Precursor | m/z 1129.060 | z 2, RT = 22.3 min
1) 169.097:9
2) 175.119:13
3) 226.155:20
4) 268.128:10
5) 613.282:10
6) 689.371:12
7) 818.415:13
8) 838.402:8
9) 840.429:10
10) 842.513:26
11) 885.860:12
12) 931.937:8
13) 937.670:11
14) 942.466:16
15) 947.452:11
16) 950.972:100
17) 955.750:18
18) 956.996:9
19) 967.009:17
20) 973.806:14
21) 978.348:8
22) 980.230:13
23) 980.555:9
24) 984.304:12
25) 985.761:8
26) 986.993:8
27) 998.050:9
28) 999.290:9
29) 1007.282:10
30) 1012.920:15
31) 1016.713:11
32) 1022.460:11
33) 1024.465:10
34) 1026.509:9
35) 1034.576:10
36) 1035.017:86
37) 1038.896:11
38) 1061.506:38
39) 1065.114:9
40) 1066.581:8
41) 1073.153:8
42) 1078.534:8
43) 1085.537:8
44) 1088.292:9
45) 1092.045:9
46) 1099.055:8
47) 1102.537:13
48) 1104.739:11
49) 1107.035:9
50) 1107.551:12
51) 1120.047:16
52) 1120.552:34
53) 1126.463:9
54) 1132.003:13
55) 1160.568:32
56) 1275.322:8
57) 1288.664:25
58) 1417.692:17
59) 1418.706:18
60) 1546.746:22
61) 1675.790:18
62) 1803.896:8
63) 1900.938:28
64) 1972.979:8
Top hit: STPAPKEEEKVNEEQWSLR
Chance of being right: 0.99
Molecular formula: C97H153N27O35; Calculated monoisotopic mass: 2256.1022 Da; Share of listed intensity explained: 55%; Bond coverage: 13 of 18; Source protein: E3 ubiquitin-protein ligase UBR5 (UBR5, O95071); Residues: 636-654; Measured neutral mass: 2256.105 Da; Order not fixed by the main ion series: P3-A4, Q15-L18
Identified fragments: 950.972 y15++ | 1035.017 y17++ | 1061.506 y8 | 1120.552 parent-NH3++ | 1160.568 y9 | 1900.938 y15 | 1288.664 y10 | 1546.746 y12 | 226.155 int. PK | 1675.790 y13 | 1120.047 parent-H2O++ | 942.466 y15-NH3++ | 175.119 y1 | 818.415 y6 | 689.371 y5 | 947.452 y7 | 268.128 b3-H2O | 613.282 int. PKEEE | 169.097 int. PA | 1026.509 y17-NH3++ | 1803.896 y14 | 1085.537 y18++ | 838.402 y13++

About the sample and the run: The sample originates from Homo sapiens. Recorded for this sample: strain: HEK293T; material: cells; treatment: paclitaxel (mitotic arrest); time: mitosis; medium: DMEM with 10% fetal bovine serum; extract: anti-FLAG immunoprecipitation, in-gel digest. The protease here was trypsin. Instrument: Q Exactive HF, HCD.